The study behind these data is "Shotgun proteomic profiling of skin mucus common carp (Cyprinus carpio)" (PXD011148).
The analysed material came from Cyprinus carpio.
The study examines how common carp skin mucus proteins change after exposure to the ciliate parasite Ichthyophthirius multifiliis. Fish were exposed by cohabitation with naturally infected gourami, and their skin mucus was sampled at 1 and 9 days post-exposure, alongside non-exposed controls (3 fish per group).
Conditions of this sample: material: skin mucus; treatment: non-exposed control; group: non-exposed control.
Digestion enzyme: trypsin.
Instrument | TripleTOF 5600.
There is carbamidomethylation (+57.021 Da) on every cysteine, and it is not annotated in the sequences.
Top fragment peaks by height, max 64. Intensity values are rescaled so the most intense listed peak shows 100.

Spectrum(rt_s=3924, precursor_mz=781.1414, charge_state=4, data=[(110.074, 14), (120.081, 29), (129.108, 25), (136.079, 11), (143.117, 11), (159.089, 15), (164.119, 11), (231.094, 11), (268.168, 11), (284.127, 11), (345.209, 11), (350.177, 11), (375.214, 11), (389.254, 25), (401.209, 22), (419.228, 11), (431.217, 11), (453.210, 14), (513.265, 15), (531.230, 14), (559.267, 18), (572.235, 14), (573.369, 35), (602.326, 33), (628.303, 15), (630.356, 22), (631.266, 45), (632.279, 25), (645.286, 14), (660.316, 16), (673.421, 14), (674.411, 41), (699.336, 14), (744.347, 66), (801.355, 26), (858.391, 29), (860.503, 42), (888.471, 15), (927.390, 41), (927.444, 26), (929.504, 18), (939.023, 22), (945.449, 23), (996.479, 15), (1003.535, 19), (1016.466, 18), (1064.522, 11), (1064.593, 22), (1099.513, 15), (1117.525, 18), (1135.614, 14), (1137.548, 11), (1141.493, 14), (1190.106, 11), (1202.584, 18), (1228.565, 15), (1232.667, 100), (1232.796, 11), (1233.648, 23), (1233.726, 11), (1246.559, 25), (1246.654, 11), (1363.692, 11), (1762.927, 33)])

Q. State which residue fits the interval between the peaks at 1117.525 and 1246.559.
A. A residue mass of 129.043, that of glutamate (E), matches the observed gap of 129.034.

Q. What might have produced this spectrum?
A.
- HVCSFLGGSATEISEGKEPAGFWTALGGKK [0.99]

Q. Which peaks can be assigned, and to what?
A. 389.254 y4; 573.369 y6; 674.411 y7; 860.503 y8; 1064.593 y10; 1135.614 y11; 1232.667 y12; 1762.927 y17; 631.266 b5; 744.347 b6; 801.355 b7; 858.391 b8; 1016.466 b10; 1117.525 b11; 559.267 b11^2; 1246.559 b12; 945.449 b18^2; 929.504 y18-H2O^2; 1099.513 b11-H2O; 1228.565 b12-H2O; 431.217 internal TEIS; 660.316 internal PAGFWT; 110.074 immonium H; 120.081 immonium F